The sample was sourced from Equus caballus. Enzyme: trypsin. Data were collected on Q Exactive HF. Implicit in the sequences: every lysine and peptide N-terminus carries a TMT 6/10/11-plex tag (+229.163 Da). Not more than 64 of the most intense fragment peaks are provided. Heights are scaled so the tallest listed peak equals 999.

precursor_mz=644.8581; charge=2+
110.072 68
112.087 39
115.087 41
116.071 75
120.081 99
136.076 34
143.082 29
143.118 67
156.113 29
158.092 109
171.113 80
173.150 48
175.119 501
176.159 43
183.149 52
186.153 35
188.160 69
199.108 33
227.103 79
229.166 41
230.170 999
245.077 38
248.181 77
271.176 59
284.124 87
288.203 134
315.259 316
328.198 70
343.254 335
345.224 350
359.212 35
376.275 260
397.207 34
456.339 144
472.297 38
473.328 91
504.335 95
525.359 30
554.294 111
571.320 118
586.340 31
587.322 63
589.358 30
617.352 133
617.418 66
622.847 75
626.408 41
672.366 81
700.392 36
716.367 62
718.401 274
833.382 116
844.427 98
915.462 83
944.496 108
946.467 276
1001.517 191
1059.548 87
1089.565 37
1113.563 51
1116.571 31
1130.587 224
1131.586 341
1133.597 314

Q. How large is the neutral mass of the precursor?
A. The expression (m/z − 1.00728) × 2 evaluates to 1287.702 Da.

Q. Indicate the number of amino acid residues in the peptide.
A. It contains 9 residues.

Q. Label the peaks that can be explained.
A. 175.12 (y1 +R); 288.20 (y2 +L); 345.22 (y3 +G); 587.32 (y5 +NQ); 716.37 (y6 +E); 946.47 (y8 +TE); 343.25 (b1 +L); 944.50 (b6); 1001.52 (b7 +G); 158.09 (y1-NH3); 271.18 (y2-NH3); 328.20 (y3-NH3); 315.26 (a1); 112.09 (immonium R-NH3); 230.17 (whole tag)

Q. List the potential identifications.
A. LTEENQGLR
Certainty: 99%

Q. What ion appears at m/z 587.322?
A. You are looking at y5 at m/z 587.322, which corresponds to the last 5 residues (NQGLR), charge 1+.

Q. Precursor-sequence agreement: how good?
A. The mass error is +2.4 ppm, as the calculated m/z is 644.8566.